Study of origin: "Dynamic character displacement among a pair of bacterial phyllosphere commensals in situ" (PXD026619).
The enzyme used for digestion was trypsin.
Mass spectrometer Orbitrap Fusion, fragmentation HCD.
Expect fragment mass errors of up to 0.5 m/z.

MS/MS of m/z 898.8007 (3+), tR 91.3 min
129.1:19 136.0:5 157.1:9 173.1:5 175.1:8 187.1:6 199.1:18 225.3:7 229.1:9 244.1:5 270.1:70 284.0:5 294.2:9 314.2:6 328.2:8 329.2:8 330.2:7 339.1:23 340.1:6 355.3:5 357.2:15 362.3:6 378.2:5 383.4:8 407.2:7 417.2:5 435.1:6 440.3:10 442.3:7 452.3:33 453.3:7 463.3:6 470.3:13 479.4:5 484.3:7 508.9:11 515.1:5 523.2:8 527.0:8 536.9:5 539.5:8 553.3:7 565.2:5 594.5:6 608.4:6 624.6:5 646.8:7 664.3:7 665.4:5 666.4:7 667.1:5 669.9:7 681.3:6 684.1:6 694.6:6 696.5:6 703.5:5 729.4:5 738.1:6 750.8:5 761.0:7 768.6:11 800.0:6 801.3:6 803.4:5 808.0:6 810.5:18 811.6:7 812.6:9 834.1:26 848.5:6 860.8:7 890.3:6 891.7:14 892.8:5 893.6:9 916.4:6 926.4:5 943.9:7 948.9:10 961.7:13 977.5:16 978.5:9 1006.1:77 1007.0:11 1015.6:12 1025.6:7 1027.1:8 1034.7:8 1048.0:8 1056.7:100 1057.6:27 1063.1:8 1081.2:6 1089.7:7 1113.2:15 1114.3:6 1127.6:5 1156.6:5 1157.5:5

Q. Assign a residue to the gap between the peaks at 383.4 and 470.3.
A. A difference of 86.9 is observed; it matches serine (S), residue mass 87.0.

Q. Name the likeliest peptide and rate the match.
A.
1. GVIISITGGDDMRLLEVDEAANHIR | 0.99

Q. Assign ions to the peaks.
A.
a2 129.1
b2 157.1
y1 175.1
b4 383.4
b5-H2O 452.3
b5-H2O 13C 453.3
b5 470.3
y4 539.5
b7-H2O 666.4
y13 2+ 768.6
y7 810.5
y7 13C 811.6
y14 2+ 834.1
y15 2+ 891.7
y16 2+ 948.9
y17 2+ 977.5
y18 2+ 1006.1
y19 2+ 1056.7
y20 2+ 1113.2
y21 2+ 1156.6

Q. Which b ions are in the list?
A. b2, b4 and b5.